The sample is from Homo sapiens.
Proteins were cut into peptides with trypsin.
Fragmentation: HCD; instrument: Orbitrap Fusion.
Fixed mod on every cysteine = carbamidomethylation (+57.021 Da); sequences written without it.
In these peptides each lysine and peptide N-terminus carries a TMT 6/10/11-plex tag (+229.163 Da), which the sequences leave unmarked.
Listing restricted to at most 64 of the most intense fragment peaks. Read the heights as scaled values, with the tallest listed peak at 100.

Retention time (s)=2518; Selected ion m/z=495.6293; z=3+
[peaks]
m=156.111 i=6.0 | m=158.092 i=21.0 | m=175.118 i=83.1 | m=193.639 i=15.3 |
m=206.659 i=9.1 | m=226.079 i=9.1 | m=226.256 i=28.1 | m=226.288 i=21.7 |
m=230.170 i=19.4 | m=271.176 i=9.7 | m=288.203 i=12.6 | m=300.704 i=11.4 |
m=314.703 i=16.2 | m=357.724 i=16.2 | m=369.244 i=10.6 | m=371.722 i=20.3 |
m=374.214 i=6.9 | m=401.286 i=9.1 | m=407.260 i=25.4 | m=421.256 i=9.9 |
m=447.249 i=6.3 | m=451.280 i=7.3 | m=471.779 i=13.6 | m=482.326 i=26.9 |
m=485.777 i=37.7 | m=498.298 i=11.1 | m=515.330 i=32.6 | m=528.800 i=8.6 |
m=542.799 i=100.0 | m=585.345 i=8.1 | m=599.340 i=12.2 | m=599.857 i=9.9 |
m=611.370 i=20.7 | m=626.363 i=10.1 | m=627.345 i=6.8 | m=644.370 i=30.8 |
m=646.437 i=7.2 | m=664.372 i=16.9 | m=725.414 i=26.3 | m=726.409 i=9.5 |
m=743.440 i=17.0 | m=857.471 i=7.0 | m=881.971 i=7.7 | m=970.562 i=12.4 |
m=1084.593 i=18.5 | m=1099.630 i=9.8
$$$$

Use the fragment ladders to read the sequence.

Neutral precursor mass: 1483.866 Da, from m/z 495.6293 at charge 3+.

We read the y series from the C-terminus, starting from water plus a proton (19.018):
y1 175.118: +156.100 = R
y2 288.203: +113.085 = L/I
y3 401.286: +113.083 = L/I
y4 515.330: +114.044 = N
y5 644.370: +129.040 = E
y6 743.440: +99.070 = V
y7 857.471: +114.031 = N
From the final y ion to the full peptide (MH+): 627.40 = an unassigned stretch

b series read N-terminus first; origin at a proton (1.007):
b 970.562: +969.555 = an unassigned stretch
b 1084.593: +114.031 = N
Step from the final b ion to the whole peptide (MH+ - H2O): 382.27 = an unassigned stretch

Combined: {627.40}NVENLLR. These steps give only the mass of each gap. L stands for leucine or isoleucine, which have the same mass.

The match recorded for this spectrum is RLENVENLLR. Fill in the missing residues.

627.40: (+229.16)-RLE, 627.391 by calculation
Total: 1483.867 Da calculated, 1483.866 Da from the precursor.

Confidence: secure
Matched peaks:
175.118: y1
288.203: y2
401.286: y3
515.330: y4
644.370: y5
743.440: y6
857.471: y7
193.639: b1²⁺
314.703: b3²⁺
371.722: b4²⁺
421.256: b5²⁺
970.562: b6
485.777: b6²⁺
1084.593: b7
542.799: b7²⁺
599.340: b8²⁺
158.092: y1-NH3
271.176: y2-NH3
498.298: y4-NH3
626.363: y5-H2O
627.345: y5-NH3
726.409: y6-NH3
482.326: b2-NH3
611.370: b3-NH3
725.414: b4-NH3
230.170: tag ion